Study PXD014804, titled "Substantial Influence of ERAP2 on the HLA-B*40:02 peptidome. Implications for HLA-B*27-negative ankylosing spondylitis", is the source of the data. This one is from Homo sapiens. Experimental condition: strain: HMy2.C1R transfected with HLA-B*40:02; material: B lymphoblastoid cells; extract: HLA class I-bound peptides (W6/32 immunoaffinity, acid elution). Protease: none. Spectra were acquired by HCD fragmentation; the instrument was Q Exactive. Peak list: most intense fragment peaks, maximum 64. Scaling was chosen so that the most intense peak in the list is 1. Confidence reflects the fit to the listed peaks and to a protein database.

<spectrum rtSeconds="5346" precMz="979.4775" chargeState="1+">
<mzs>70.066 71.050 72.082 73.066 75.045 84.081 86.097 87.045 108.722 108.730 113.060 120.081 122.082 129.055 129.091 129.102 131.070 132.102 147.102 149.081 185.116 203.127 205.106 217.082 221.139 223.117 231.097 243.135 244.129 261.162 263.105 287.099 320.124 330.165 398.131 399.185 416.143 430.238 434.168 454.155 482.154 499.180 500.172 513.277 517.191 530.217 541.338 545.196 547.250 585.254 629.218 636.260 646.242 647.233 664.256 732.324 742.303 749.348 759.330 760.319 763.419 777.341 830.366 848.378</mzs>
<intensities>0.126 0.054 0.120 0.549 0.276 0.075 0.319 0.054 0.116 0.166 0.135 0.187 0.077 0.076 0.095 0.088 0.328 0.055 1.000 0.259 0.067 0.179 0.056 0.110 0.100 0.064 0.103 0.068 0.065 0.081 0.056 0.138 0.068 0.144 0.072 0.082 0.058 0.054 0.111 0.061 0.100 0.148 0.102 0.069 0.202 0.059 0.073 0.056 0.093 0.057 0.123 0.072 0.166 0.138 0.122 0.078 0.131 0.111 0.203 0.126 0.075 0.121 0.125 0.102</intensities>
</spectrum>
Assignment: TENGDFLAL
P(correct): 99%
Mods: none
Molecular formula: C43H66N10O16
Precursor mass error: +4.5 ppm
Explained intensity: 31%
Bond coverage: 5 of 8
Protein's organism: Homo sapiens
Observed mass: 978.470 Da
Residues whose order the peaks leave open: T1-E2, N3-D5
Assignments: 86.097 -> immonium L/I; 120.081 -> immonium F; 132.102 -> y(1)+; 231.097 -> b(2)+; 287.099 -> int(NGD); 320.124 -> int(GDF); 416.143 -> int(ENGD); 434.168 -> int(NGDF); 499.180 -> b(5)-H2O+; 517.191 -> b(5)+; 636.260 -> a(6)+; 646.242 -> b(6)-H2O+; 647.233 -> b(6)-NH3+; 664.256 -> b(6)+; 749.348 -> a(7)+; 759.330 -> b(7)-H2O+; 760.319 -> b(7)-NH3+; 777.341 -> b(7)+; 830.366 -> b(8)-H2O+; 848.378 -> b(8)+